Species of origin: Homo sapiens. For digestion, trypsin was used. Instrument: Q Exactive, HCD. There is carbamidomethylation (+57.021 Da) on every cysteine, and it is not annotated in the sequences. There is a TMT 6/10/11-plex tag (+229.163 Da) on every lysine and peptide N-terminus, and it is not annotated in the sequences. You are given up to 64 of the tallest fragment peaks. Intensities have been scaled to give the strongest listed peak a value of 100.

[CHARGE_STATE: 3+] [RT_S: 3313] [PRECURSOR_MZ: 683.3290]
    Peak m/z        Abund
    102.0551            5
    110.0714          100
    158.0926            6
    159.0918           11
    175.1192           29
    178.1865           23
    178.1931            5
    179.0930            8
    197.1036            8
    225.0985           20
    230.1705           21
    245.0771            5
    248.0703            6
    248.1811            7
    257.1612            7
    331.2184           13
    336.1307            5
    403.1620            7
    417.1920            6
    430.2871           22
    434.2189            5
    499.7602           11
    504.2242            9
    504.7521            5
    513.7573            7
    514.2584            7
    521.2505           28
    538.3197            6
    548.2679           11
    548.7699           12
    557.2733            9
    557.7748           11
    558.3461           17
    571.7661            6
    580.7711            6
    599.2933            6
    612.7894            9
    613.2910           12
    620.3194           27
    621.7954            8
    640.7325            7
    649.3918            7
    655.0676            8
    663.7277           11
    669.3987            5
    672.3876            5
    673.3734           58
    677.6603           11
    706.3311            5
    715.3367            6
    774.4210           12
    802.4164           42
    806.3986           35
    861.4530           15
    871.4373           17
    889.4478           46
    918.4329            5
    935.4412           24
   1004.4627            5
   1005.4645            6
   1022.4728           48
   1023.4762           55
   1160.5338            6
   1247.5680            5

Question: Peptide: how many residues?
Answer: 15 amino acid residues.

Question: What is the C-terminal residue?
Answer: Arginine, symbol R.

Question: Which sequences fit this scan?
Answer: TVQDESHSEWVSCVR
Est. probability: 99%

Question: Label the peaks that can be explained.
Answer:
110.0714: immonium H
673.3734: b4+
1023.4762: y8+ iso1
1022.4728: y8+
889.4478: b6+
802.4164: b5+
806.3986: y6+
175.1192: y1+
521.2505: y4+
620.3194: y5+
935.4412: y7+
430.2871: b2+
230.1705: intact tag
225.0985: internal SH
558.3461: b3+
871.4373: b6-H2O+
861.4530: a6+
331.2184: b1+
774.4210: a5+
548.7699: b8-H2O++ iso1
613.2910: b9-H2O++ iso1
677.6603: parent-NH3+++
557.7748: b8++ iso1
548.2679: b8-H2O++
159.0918: immonium W
612.7894: b9-H2O++
557.2733: b8++
504.2242: y4-NH3+
197.1036: internal SH-CO
621.7954: b9++
403.1620: internal SEW
257.1612: y2-NH3+
514.2584: b7++ iso1
513.7573: b7++
417.1920: y3-NH3+
1005.4645: y8-H2O+ iso1
248.0703: internal SC
158.0926: y1-NH3+
1004.4627: y8-H2O+
434.2189: y3+
102.0551: immonium E
245.0771: internal DE
504.7521: b7-H2O++

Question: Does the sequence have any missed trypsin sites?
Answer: No, none.